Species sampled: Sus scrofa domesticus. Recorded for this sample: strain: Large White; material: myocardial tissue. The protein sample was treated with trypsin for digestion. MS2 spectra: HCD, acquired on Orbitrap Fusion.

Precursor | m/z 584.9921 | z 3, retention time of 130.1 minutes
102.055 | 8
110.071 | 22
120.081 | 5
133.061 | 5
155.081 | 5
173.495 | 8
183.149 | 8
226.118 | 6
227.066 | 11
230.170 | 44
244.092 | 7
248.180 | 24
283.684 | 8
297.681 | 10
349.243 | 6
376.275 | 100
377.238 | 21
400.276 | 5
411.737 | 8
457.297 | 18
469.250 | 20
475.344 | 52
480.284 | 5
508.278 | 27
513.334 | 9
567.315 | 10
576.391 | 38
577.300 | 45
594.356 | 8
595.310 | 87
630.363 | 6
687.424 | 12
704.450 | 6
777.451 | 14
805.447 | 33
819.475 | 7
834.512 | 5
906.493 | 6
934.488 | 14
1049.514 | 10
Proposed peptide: (+229.16)-FMSPLEDQTVK(+229.16) (99%)
Theoretical neutral mass: 1751.9534 Da; Precursor mass error: +0.6 ppm; Matched intensity: 75%; Precursor neutral mass: 1751.954 Da
Matched peaks:
y(1): 376.275
b(3): 595.310
y(2): 475.344
b(3)-H2O: 577.300
tag ion: 230.170
y(3): 576.391
b(5): 805.447
b(2): 508.278
b(1): 377.238
a(5): 777.451
b(6): 934.488
y(4)-NH3: 687.424
a(3): 567.315
b(7): 1049.514
E immonium: 102.055
internal-DQ: 244.092
y(5): 819.475
a(1): 349.243
y(4): 704.450
a(6): 906.493
a(2): 480.284
F immonium: 120.081